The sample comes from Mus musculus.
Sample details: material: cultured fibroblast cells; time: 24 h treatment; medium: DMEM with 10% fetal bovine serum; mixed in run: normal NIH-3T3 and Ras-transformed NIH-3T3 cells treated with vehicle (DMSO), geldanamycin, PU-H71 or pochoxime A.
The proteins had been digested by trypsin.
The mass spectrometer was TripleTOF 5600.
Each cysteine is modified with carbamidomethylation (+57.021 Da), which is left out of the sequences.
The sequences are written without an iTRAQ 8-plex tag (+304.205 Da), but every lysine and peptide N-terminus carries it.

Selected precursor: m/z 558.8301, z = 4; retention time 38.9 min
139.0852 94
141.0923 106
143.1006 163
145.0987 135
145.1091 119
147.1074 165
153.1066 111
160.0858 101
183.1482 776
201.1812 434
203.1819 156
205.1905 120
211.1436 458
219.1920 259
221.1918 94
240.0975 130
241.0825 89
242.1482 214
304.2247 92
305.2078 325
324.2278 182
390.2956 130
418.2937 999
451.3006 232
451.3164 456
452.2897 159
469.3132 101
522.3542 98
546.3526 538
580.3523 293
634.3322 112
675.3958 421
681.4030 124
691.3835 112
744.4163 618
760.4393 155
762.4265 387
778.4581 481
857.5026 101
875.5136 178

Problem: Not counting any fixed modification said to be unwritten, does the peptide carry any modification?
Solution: No, there is none to report.

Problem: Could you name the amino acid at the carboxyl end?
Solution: K (lysine).

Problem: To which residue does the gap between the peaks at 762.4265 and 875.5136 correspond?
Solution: The gap equals 113.0871 and corresponds to leucine or isoleucine (L/I), which has a residue mass of 113.0841.

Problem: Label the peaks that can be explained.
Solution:
- 183.1482: int LP-CO
- 211.1436: int LP
- 242.1482: int LQ
- 324.2278: int LPI
- 390.2956: a1
- 418.2937: b1
- 451.3164: y1
- 546.3526: b2
- 580.3523: y2
- 675.3958: b3
- 681.4030: y3
- 744.4163: b4-H2O
- 762.4265: b4
- 778.4581: y4
- 857.5026: b5-H2O
- 875.5136: b5

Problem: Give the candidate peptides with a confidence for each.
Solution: LQESLPILQQPTEK
ID confidence: 99%

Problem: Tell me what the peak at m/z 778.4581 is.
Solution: m/z: 778.4581 | Ion: y4 | Description: the last 4 residues (PTEK), charge 1+

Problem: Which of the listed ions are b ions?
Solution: b1, b2, b3, b4 and b5.